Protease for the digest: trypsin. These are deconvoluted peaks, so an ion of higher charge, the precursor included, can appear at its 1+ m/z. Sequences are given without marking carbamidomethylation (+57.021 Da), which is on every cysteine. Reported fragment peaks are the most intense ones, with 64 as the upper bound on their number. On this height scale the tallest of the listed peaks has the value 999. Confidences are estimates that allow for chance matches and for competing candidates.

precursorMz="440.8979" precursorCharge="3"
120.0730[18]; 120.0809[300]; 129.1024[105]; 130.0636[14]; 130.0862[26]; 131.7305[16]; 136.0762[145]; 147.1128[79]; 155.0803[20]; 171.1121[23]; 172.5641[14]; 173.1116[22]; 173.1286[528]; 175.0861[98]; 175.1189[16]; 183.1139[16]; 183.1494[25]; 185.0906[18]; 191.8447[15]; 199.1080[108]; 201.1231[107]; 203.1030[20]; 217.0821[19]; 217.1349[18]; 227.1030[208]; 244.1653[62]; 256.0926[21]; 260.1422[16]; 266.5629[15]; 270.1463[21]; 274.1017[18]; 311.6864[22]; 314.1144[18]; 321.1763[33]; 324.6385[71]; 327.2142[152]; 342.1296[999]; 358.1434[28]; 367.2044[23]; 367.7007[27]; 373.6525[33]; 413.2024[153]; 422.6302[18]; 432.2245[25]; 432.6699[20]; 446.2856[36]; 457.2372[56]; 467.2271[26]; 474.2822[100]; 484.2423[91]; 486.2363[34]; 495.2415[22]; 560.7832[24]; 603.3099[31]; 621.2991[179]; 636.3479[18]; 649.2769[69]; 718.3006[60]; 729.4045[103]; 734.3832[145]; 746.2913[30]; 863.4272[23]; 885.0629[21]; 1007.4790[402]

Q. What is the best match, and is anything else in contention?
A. SLIGSEIHYSSK
Certainty: 0.99
Lower-ranked matches: none in contention

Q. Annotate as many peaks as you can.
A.
ion	m/z
y1-H2O	129.1024
y1-NH3	130.0862
imm(Y)	136.0762
y1	147.1128
a2	173.1286
b2-H2O	183.1139
b2	201.1231
int GSE-H2O	256.0926
int GSE	274.1017
y3	321.1763
int SEIH	467.2271
y4	484.2423
y9-H2O^2	495.2415
y10^2	560.7832
y5	621.2991
y6	734.3832
y7	863.4272
y9	1007.4790

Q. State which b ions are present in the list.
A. b2.

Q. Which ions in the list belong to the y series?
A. y1, y3, y4, y5, y6, y7, y9 and y10.